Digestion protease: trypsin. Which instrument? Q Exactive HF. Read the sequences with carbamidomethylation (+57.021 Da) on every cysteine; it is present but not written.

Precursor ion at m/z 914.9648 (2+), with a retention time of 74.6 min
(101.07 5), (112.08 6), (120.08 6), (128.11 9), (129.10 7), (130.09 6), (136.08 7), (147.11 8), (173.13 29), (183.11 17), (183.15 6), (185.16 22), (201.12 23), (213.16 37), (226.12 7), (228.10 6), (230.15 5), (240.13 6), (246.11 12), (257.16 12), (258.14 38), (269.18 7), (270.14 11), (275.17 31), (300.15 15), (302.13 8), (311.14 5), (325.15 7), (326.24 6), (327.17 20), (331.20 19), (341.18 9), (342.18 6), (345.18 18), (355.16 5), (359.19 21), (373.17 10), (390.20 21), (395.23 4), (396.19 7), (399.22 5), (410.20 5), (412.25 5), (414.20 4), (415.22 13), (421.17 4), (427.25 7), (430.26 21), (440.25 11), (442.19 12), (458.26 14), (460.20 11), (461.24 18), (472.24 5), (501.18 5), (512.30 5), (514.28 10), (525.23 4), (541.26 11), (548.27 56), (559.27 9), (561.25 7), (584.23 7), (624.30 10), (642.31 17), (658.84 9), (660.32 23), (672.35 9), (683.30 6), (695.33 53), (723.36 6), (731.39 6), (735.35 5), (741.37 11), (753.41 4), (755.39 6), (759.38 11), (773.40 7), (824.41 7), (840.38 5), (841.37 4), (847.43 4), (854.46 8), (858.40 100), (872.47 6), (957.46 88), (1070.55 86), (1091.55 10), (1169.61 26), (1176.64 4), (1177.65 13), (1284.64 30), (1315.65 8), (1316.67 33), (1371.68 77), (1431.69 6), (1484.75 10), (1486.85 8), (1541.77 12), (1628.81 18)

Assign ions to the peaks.
101.07 (immonium Q), 120.08 (immonium F), 129.10 (y1-H2O), 130.09 (y1-NH3), 136.08 (immonium Y), 147.11 (y1), 173.13 (a2), 183.11 (b2-H2O), 185.16 (internal VI-CO), 201.12 (b2), 213.16 (internal VI), 228.10 (internal TSG-H2O), 246.11 (internal TSG), 257.16 (y2-H2O), 258.14 (y2-NH3), 270.14 (b3-H2O), 275.17 (y2), 302.13 (internal SDV), 311.14 (internal YF), 327.17 (b4-H2O), 345.18 (b4), 359.19 (internal TSGL), 373.17 (y3-NH3), 390.20 (y3), 410.20 (internal VYF), 415.22 (internal LSDV), 421.17 (internal FSAD), 427.25 (internal DVIV), 430.26 (a5), 440.25 (b5-H2O), 458.26 (b5), 461.24 (y4), 548.27 (y5), 642.31 (b7-H2O), 660.32 (b7), 695.33 (y6), 731.39 (a8), 741.37 (b8-H2O), 759.38 (b8), 841.37 (y7-NH3), 854.46 (b9-H2O), 858.40 (y7), 872.47 (b9), 957.46 (y8), 1070.55 (y9), 1169.61 (y10), 1284.64 (y11), 1371.68 (y12), 1484.75 (y13), 1541.77 (y14), 1628.81 (y15)

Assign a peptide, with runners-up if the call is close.
VTSGLSDVIVYFSADQK
Confidence: 90%

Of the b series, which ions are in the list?
b2, b4, b5, b7, b8 and b9.